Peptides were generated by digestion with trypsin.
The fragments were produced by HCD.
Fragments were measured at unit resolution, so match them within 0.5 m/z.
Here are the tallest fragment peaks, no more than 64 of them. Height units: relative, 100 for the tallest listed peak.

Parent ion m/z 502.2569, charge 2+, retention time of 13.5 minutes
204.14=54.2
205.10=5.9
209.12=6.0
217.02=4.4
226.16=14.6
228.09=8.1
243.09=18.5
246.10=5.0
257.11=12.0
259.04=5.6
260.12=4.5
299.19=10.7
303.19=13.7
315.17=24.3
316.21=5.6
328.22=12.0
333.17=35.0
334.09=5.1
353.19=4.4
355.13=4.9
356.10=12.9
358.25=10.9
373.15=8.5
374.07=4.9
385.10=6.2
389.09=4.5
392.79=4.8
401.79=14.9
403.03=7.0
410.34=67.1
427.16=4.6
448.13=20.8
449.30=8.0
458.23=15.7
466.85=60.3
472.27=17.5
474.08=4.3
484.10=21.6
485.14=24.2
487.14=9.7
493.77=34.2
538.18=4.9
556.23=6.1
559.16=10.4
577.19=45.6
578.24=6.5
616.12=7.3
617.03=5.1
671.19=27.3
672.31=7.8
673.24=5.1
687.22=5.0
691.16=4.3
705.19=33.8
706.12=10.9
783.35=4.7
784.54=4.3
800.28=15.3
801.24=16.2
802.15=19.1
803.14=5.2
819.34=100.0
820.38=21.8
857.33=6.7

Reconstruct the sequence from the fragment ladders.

With a charge of 2+, the precursor at m/z 502.2569 amounts to 1002.499 Da as a neutral molecule.

Starting from water plus a proton (19.018), the y series reads from the C-terminus:
y2 204.14: +185.12 = a gap that could be A + N, or G + K/Q
y3 333.17: +129.03 = E
y4 448.13: +114.96 = D
y5 577.19: +129.06 = E
y6 705.19: +128.00 = K/Q
y7 819.34: +114.15 = N
Remainder from the last y ion to MH+: 184.17 = a gap that could be A + L/I, or P + S

For the b series, read from the N-terminus and start from a proton (1.007):
b 299.19: +298.18 = a gap (residues unknown)
b 427.16: +127.97 = K/Q
b 556.23: +129.07 = E
b 671.19: +114.96 = D
b 800.28: +129.09 = E
b 857.33: +57.05 = G
Step from the last b ion to MH+ less water: 128.17 = K/Q

Partial sequence: <gap 184.17>N(K/Q)EDEG(K/Q).

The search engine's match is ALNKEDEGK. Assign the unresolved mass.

184.17: AL, 184.121 by calculation
Its calculated mass is 1002.498 Da, and the precursor gives 1002.499.

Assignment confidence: secure
Matched peaks: 204.14 -> y2 | 299.19 -> b3 | 315.17 -> y3-H2O | 333.17 -> y3 | 353.19 -> y6++ | 410.34 -> y7++ | 427.16 -> b4 | 448.13 -> y4 | 449.30 -> y4 isotope | 466.85 -> y8++ | 538.18 -> b5-H2O | 556.23 -> b5 | 559.16 -> y5-H2O | 577.19 -> y5 | 578.24 -> y5 isotope | 671.19 -> b6 | 672.31 -> b6 isotope | 687.22 -> y6-H2O | 705.19 -> y6 | 706.12 -> y6 isotope | 783.35 -> b7-NH3 | 800.28 -> b7 | 819.34 -> y7 | 820.38 -> y7 isotope | 857.33 -> b8